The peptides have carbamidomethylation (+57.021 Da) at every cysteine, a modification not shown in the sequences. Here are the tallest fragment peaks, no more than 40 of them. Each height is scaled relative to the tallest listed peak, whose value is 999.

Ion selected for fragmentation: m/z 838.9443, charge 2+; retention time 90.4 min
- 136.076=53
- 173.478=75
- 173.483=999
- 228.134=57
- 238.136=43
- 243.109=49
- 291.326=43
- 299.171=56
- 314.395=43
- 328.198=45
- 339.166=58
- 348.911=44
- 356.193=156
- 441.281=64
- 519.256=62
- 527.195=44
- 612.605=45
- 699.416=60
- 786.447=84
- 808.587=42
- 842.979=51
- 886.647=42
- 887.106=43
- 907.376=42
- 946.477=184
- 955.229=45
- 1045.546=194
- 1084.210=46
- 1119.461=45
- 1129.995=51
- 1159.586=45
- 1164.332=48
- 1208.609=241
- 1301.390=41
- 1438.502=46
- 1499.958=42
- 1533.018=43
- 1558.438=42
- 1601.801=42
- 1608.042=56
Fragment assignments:
  699.416 y6
  786.447 y7
  946.477 y8
  1045.546 y9
  1208.609 y10
  228.134 b2
  299.171 b3
  356.193 b4
  339.166 b4-NH3
  328.198 a4
  243.109 internal NAG
  136.076 imm. Y
Top hit: INAGIYVCSPSILNR
Confidence: secure, 99%
Modified residues: only the fixed ones; Backbone bonds with an ion: 8 of 14; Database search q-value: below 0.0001; Protein: mannose-1-phosphate guanylyltransferase (CHLRE_16g672800v5, A8J3F9); Organism: Chlamydomonas reinhardtii; Observed mass: 1675.874 Da

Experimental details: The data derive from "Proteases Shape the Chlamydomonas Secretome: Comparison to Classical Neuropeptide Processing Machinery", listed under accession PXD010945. The origin of the sample is Chlamydomonas reinhardtii. Recorded for this sample: material: soluble secretome of mating gametes; extract: SDS-PAGE gel slice, tryptic digest. Protease used: trypsin. Fragmentation was carried out by HCD, with Orbitrap Fusion as the instrument.